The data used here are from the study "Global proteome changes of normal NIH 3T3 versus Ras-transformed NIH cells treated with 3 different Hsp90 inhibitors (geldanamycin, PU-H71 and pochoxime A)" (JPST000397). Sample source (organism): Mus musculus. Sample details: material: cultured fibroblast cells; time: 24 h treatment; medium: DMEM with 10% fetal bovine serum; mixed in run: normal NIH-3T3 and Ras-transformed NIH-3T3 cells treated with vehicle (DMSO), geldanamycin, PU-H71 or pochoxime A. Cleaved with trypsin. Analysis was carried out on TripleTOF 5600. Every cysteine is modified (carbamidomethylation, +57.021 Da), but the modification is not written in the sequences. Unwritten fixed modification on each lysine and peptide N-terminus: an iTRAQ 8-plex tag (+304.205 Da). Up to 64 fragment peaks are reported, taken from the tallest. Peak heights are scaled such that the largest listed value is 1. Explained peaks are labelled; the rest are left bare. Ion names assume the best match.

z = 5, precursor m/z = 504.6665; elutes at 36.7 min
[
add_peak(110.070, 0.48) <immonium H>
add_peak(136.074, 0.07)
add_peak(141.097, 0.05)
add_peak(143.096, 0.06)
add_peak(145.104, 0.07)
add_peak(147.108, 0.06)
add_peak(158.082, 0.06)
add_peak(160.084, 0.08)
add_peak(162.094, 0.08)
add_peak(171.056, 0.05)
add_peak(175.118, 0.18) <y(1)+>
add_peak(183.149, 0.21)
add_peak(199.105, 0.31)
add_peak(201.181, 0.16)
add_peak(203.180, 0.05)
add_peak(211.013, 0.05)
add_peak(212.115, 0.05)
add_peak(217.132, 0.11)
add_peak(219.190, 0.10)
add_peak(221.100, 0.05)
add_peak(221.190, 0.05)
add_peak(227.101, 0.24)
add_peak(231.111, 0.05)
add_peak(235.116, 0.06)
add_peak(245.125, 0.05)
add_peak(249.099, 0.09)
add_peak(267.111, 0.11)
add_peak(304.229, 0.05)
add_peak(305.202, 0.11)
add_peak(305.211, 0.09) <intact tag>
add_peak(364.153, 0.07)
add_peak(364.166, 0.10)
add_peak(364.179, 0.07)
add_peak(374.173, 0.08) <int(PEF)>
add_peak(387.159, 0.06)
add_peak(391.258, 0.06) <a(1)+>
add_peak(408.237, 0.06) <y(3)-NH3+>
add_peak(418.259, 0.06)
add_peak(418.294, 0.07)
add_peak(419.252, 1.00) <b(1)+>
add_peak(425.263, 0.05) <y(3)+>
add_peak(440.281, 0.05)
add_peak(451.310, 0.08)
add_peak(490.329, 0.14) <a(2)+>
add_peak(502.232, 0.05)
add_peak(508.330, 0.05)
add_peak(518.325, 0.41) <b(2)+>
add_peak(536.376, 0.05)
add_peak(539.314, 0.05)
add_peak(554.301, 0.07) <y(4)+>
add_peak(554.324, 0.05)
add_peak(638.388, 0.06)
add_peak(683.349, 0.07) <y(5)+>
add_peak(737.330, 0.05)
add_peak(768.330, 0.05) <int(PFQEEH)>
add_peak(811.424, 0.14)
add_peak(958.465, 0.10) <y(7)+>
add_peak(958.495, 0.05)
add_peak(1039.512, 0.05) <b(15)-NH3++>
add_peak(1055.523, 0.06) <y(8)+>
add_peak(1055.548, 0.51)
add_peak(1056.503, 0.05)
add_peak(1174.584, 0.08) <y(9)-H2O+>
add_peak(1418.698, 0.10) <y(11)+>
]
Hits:
1) NVPLPEFPEHPFQEEHLR - secure, 99%
Calculated mass: 2518.2912 Da; Precursor mass error: +2.0 ppm; Cleavages seen: 9 of 17; Species: Mus musculus; Measured neutral mass: 2518.296 Da